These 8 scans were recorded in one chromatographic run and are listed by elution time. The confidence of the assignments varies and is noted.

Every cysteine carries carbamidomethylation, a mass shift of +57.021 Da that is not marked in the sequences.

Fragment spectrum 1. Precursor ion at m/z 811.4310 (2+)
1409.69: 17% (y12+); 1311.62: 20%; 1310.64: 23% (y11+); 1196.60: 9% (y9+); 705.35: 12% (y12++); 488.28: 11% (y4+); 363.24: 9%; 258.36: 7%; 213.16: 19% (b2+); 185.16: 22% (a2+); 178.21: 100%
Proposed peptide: VIVGGSSEYK(gg)INNK
Reliability: 90%

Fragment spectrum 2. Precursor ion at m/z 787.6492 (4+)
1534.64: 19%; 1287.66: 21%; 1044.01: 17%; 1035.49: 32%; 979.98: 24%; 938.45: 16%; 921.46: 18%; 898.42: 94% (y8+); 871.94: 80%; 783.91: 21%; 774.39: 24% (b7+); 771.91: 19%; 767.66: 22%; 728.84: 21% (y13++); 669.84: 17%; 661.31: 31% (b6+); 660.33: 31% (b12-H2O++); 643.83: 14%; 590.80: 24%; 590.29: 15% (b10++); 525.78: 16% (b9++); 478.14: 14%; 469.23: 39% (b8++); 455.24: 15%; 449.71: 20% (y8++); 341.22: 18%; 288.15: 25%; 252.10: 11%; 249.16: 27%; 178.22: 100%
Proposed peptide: ALSDHHIYLEGTLLKPNM(ox)VTPGHACTQK
Reliability: 90%

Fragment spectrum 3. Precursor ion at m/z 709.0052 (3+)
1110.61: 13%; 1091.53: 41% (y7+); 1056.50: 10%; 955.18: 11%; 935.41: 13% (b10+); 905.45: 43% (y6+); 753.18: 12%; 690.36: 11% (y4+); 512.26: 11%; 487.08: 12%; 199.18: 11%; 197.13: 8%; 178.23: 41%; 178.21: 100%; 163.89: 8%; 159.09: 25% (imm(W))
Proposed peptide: SPVDYGTSAGVWSQDK(gg)WK
Reliability: 55%

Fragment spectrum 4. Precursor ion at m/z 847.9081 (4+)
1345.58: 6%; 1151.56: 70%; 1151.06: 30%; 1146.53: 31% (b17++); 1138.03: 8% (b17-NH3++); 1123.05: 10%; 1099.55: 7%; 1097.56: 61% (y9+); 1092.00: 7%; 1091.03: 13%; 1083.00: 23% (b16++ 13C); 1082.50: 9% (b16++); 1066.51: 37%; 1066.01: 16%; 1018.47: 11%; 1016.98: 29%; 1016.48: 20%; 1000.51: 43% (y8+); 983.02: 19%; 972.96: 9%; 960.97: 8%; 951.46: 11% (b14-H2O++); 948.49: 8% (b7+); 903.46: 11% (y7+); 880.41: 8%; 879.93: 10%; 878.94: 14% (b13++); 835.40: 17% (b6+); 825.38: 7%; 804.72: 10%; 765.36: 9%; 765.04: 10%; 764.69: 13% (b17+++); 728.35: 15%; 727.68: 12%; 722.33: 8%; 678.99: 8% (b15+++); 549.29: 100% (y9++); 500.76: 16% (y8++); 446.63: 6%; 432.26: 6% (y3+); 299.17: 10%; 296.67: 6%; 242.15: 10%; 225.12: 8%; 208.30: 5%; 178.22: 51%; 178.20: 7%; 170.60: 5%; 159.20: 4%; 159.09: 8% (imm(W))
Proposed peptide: YDK(gg)SNILWDKEHIYDEQPPNVEEWVK
Reliability: 90%

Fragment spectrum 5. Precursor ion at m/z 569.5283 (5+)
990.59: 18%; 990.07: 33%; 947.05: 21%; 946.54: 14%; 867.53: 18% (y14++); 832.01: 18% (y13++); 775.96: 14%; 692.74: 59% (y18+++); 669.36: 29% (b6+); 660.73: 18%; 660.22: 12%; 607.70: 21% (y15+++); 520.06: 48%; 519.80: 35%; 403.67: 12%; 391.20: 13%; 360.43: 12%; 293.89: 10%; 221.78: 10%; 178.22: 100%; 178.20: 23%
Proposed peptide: QAQIEVVPSASALIIKALK(gg)EPPRDR
Reliability: 50%
Not ruled out: QAQIEVVPSASALIIK(gg)ALKEPPRDR (40%)
The peaks do not settle the modification site.

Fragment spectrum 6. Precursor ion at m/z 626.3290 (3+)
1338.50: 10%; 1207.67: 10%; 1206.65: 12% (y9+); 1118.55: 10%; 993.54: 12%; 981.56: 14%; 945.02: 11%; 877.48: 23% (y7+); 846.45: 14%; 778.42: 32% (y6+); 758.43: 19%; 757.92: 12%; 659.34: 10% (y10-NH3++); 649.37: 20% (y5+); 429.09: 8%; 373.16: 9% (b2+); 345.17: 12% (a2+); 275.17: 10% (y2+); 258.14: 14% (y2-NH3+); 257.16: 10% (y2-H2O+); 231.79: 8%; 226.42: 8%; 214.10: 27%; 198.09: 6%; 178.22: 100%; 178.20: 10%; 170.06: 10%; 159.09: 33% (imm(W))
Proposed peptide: WWGLQSK(gg)VENFIQK
Reliability: 90%

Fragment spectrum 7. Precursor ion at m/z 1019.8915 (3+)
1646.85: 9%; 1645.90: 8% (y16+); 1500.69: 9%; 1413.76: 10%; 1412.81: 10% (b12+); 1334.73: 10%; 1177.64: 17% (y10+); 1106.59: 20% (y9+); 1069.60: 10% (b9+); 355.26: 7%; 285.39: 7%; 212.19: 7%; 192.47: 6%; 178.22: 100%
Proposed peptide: LPFK(gg)ATTPVIMVGPGTGVAPFIGFIQER
Reliability: 60%

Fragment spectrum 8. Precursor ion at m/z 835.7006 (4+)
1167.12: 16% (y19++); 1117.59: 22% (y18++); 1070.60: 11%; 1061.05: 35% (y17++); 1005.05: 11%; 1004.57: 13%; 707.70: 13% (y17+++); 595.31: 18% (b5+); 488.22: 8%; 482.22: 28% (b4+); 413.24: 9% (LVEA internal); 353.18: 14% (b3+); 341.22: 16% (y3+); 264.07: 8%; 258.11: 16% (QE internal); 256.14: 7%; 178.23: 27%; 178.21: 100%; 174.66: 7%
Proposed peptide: (pyro)-QIQELVEAIVLPMNHK(gg)EKFENLGIQPPK
Reliability: 45%
Not ruled out: (pyro)-QIQELVEAIVLPMNHKEK(gg)FENLGIQPPK (40%)
The peaks do not settle the modification site.

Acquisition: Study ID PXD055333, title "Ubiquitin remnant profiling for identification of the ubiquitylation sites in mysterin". The sample derives from Homo sapiens. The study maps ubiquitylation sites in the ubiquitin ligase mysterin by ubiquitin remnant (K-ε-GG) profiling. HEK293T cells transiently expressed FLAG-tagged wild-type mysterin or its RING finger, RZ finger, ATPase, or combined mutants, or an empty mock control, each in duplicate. Conditions of this sample: strain: HEK293T; material: cells; genotype: mysterin RZ finger mutant (H4509A) overexpression; extract: K-ε-GG ubiquitin remnant peptide enrichment. enzyme=trypsin. Spectra were acquired by HCD fragmentation; the instrument was Orbitrap Fusion Lumos.